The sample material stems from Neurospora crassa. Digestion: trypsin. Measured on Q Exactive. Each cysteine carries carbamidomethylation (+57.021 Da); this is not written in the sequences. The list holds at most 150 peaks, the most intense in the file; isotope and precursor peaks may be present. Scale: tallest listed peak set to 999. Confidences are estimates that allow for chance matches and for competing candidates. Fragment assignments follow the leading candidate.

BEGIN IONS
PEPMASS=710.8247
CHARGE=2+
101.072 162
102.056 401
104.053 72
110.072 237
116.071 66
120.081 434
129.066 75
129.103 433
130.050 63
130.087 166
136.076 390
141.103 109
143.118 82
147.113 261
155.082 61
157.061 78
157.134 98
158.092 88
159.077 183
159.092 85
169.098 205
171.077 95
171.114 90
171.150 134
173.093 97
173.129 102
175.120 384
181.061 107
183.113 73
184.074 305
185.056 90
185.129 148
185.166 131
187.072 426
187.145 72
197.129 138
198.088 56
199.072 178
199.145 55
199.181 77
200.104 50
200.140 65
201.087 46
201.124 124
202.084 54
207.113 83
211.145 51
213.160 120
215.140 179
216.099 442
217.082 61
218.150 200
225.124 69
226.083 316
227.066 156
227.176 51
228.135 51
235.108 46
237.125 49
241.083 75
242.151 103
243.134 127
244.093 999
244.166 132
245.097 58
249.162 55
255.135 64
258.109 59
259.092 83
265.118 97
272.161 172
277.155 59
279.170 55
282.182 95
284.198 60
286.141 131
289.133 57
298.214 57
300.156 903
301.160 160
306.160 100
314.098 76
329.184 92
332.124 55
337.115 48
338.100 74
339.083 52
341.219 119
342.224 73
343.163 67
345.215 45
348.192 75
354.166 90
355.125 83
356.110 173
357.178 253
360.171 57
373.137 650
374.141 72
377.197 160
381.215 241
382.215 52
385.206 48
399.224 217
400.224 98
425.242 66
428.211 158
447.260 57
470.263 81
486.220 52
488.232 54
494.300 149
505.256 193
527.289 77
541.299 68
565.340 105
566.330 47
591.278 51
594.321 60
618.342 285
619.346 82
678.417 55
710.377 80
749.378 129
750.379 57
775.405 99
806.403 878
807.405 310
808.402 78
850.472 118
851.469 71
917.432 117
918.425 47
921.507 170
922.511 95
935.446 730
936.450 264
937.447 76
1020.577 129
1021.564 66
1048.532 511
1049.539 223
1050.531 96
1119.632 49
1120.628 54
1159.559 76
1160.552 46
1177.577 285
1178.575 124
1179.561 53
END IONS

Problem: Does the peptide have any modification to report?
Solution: No, none to report.

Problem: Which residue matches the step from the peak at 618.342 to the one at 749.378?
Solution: A gap of 131.036 fits methionine (M), residue mass 131.040.

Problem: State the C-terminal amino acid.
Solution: The residue is arginine (R).

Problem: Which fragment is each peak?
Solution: [(175.120, "y1"), (306.160, "y2"), (377.197, "y3"), (505.256, "y4"), (618.342, "y5"), (749.378, "y6"), (806.403, "y7"), (935.446, "y8"), (1048.532, "y9"), (1177.577, "y10"), (244.093, "b2"), (373.137, "b3"), (486.220, "b4"), (158.092, "y1-NH3"), (289.133, "y2-NH3"), (360.171, "y3-NH3"), (488.232, "y4-NH3"), (917.432, "y8-H2O"), (1159.559, "y10-H2O"), (226.083, "b2-H2O"), (227.066, "b2-NH3"), (355.125, "b3-H2O"), (356.110, "b3-NH3"), (216.099, "a2"), (300.156, "internal LEG"), (101.072, "Q immonium"), (102.056, "E immonium"), (104.053, "M immonium"), (245.097, "b2 isotope"), (301.160, "internal LEG isotope"), (374.141, "b3 isotope"), (619.346, "y5 isotope"), (750.379, "y6 isotope"), (807.405, "y7 isotope"), (808.402, "y7 2nd isotope"), (936.450, "y8 isotope"), (937.447, "y8 2nd isotope"), (1049.539, "y9 isotope"), (1178.575, "y10 isotope")]

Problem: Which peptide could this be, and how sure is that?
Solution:
#1 NEELEGMLQAMR | fairly confident, 90%

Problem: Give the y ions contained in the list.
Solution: y1, y2, y3, y4, y5, y6, y7, y8, y9 and y10.

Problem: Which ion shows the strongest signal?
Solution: m/z: 244.093 | Ion: b2 | Description: the first 2 residues (NE), charge 1+

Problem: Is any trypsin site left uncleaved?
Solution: None present.

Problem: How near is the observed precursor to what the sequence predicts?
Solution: The expected m/z is 710.8316, making the error -9.7 ppm.